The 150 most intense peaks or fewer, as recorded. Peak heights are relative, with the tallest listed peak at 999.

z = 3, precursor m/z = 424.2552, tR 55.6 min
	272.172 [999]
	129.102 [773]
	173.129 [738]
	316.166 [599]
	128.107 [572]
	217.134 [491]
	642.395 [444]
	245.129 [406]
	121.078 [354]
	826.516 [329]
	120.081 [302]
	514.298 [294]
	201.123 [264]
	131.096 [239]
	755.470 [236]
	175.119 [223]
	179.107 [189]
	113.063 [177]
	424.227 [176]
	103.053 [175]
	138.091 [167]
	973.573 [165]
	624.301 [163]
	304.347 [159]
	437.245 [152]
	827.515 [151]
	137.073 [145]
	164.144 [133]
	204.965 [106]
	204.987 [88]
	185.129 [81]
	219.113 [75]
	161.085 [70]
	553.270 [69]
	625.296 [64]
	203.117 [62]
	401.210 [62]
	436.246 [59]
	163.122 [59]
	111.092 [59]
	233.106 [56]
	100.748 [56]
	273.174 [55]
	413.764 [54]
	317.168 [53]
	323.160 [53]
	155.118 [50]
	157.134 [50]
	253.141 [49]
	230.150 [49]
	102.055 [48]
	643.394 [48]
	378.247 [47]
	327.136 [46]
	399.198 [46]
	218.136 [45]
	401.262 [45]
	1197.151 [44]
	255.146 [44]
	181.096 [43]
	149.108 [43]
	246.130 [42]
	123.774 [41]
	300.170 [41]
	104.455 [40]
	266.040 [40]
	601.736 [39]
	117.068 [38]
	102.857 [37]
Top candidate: VTPFAIKLEPR
Match probability: 99%
Other possibilities: none
Modifications: none
Theoretical neutral mass: 1269.7445 Da
Mass error: -0.6 ppm
Explained intensity: 45%
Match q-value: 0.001
From protein: Transglutaminase (AGAP009099, D2K8K8)
Location: 593-603
Neutral mass: 1269.744 Da
Order taken from the database: V1-T2
Peaks accounted for:
- 175.119: y1
- 272.172: y2
- 401.210: y3
- 514.298: y4
- 642.395: y5
- 755.470: y6
- 378.247: y6++
- 826.516: y7
- 413.764: y7++
- 973.573: y8
- 201.123: b2
- 255.146: y2-NH3
- 173.129: a2
- 316.166: int. PFA
- 102.055: immonium E
- 120.081: immonium F
- 273.174: y2 isotope
- 317.168: int. PFA isotope
- 643.394: y5 isotope
- 827.515: y7 isotope

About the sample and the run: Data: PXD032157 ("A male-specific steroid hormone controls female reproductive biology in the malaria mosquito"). The sample originates from Anopheles gambiae str. PEST. The study asks which steroid hormones control female post-mating biology in Anopheles gambiae and identifies a male-specific ecdysteroid (3D20E) and its activating phosphatase. For proteomics, 15N-labelled virgin females were mated to unlabelled males, and female atria were collected at 3, 12 and 24 hours post-mating, alongside virgin atria and virgin male accessory glands, to identify male ejaculate proteins. Soluble (supernatant) and insoluble (pellet) fractions were analysed separately. Recorded for this sample: material: female atrium (lower reproductive tract); treatment: mated to unlabelled male; time: 24 hours post-mating; extract: pellet (insoluble fraction). The proteins underwent trypsin digestion. Spectra from Q Exactive HF, fragmentation method HCD.